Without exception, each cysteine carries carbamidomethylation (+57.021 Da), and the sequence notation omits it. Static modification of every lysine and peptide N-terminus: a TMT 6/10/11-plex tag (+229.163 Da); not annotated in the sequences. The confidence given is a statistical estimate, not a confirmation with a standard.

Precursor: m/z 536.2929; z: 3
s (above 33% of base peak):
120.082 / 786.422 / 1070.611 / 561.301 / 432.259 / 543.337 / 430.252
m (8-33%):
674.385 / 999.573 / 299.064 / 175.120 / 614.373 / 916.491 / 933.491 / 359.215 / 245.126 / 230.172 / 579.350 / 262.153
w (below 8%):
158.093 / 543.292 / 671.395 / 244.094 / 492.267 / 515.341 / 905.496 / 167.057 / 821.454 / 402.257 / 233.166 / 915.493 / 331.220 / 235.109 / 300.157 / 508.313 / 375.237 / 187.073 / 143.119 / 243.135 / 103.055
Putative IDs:
1. EAIAGDFLEGLSR (high)
Precursor mass error: +0.2 ppm | Intensity explained: 78% | Bond coverage: 12 of 12 | Source protein: Enoyl-[acyl-carrier-protein] reductase [NADH] (fabI1, Q0K919) | Position in protein: 98-110 | Stretches of unproven order: none
Annotation: 120.08 (imm F) | 158.09 (y1-NH3+) | 175.12 (y1+) | 187.07 (internal EG) | 230.17 (whole tag) | 243.14 (internal LE) | 244.09 (internal AGD) | 245.13 (y2-NH3+) | 262.15 (y2+) | 300.16 (internal LEG) | 331.22 (a1+) | 359.22 (b1+) | 375.24 (y3+) | 402.26 (a2+) | 430.25 (b2+) | 432.26 (y4+) | 515.34 (a3+) | 543.29 (y5-H2O+) | 543.34 (b3+) | 561.30 (y5+) | 614.37 (b4+) | 671.40 (b5+) | 674.39 (y6+) | 786.42 (b6+) | 821.45 (y7+) | 905.50 (a7+) | 933.49 (b7+)

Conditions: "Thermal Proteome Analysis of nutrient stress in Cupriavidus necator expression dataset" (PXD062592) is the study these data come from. Origin (species): Cupriavidus necator H16. Recorded for this sample: strain: H16; material: cells. The digestion used trypsin. Tandem mass spectra were obtained on Q Exactive. Charge deconvolution was applied to those fragments whose charge was readable.